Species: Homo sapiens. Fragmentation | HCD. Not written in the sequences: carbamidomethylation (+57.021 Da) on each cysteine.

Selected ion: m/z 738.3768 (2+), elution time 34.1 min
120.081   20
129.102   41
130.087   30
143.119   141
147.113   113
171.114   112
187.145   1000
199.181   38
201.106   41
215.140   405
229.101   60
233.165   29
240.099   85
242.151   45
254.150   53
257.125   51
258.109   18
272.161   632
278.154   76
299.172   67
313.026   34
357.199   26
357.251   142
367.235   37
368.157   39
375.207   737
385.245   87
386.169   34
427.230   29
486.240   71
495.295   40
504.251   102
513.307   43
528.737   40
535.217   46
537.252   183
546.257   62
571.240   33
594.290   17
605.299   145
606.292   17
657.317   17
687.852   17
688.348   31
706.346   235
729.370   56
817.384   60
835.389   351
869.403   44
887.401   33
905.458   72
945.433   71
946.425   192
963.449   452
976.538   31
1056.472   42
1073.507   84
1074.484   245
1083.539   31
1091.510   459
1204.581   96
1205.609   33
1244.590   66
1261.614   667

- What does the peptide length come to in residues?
  It contains 13 residues.

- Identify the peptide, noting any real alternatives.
  TLGLQQETTEPMK
Match probability: 0.99
Lower-ranked matches: nothing close

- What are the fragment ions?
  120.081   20 unknown
129.102   41 y(1)-H2O
130.087   30 y(1)-NH3
143.119   141 LG-CO internal
147.113   113 y(1)
171.114   112 LG internal
187.145   1000 a(2)
199.181   38 unknown
201.106   41 PM-CO internal
215.140   405 b(2)
229.101   60 PM internal
233.165   29 unknown
240.099   85 QE-H2O internal
242.151   45 LQ internal
254.150   53 b(3)-H2O
257.125   51 QQ internal
258.109   18 QE internal
272.161   632 b(3)
278.154   76 y(2)
299.172   67 GLQ internal
313.026   34 unknown
357.199   26 y(3)-H2O
357.251   142 a(4)
367.235   37 b(4)-H2O
368.157   39 QQE-H2O internal
375.207   737 y(3)
385.245   87 b(4)
386.169   34 QQE internal
427.230   29 GLQQ internal
486.240   71 y(4)-H2O
495.295   40 b(5)-H2O
504.251   102 y(4)
513.307   43 b(5)
528.737   40 unknown
535.217   46 unknown
537.252   183 y(9)-H2O^2
546.257   62 y(9)^2
571.240   33 unknown
594.290   17 y(10)-NH3^2
605.299   145 y(5)
606.292   17 unknown
657.317   17 unknown
687.852   17 y(12)^2
688.348   31 unknown
706.346   235 y(6)
729.370   56 precursor-H2O^2
817.384   60 y(7)-H2O
835.389   351 y(7)
869.403   44 unknown
887.401   33 unknown
905.458   72 unknown
945.433   71 y(8)-H2O
946.425   192 y(8)-NH3
963.449   452 y(8)
976.538   31 unknown
1056.472   42 unknown
1073.507   84 y(9)-H2O
1074.484   245 y(9)-NH3
1083.539   31 b(10)-H2O
1091.510   459 y(9)
1204.581   96 unknown
1205.609   33 unknown
1244.590   66 y(11)-NH3
1261.614   667 y(11)

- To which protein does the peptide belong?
  Probable palmitoyltransferase ZDHHC11B (ZDHHC11B, P0C7U3), residues 351 to 363 (not unique: other genes encoding it, 1).

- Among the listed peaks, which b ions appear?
  b2, b3, b4 and b5.

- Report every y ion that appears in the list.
  y1, y2, y3, y4, y5, y6, y7, y8, y9, y11 and y12.

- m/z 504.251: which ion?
  Peak at m/z 504.251, assigned y(4): the last 4 residues (EPMK), charge 1+.